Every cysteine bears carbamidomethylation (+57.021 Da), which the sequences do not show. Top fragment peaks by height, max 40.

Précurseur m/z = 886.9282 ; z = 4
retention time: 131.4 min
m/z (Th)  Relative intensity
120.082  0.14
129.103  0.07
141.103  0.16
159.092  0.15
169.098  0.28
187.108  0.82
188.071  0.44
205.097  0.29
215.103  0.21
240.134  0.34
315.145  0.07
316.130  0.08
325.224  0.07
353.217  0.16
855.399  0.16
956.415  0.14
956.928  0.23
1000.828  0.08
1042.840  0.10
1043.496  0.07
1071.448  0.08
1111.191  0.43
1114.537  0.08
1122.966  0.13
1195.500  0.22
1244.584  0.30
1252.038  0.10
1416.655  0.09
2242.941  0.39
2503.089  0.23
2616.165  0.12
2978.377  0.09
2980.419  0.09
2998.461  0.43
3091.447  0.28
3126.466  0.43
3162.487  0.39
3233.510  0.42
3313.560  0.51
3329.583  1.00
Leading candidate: DVPAALFSKLLFTDDSDSENLPFRPEGLDQW and a sodium ion in place of a proton (+21.982 Da), position not fixed by the fragments
Posterior probability: 40%
Other candidates: other, 60%
Fragment ions: 187.11 is a2+; 3313.56 is y29-NH3+; 3233.51 is y28+; 2242.94 is y19+; 3162.49 is y27+; 240.13 is int PAA; 1244.58 is y10+; 205.10 is y1+; 169.10 is int PA; 3091.45 is y26+; 2503.09 is y21+; 1195.50 is y20++; 215.10 is b2+; 353.22 is int PAAL; 141.10 is int PA-CO; 855.40 is y14++; 159.09 is immonium W; 120.08 is immonium F; 956.42 is y16++; 2616.17 is y22+; 1252.04 is y21++; 2978.38 is y25+; 1071.45 is y18++; 316.13 is y2-NH3+; 315.15 is y2-H2O+

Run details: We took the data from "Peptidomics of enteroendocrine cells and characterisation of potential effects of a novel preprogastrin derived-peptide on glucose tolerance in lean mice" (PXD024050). Sample species: Mus musculus. The sample was digested using trypsin. Which instrument? Q Exactive.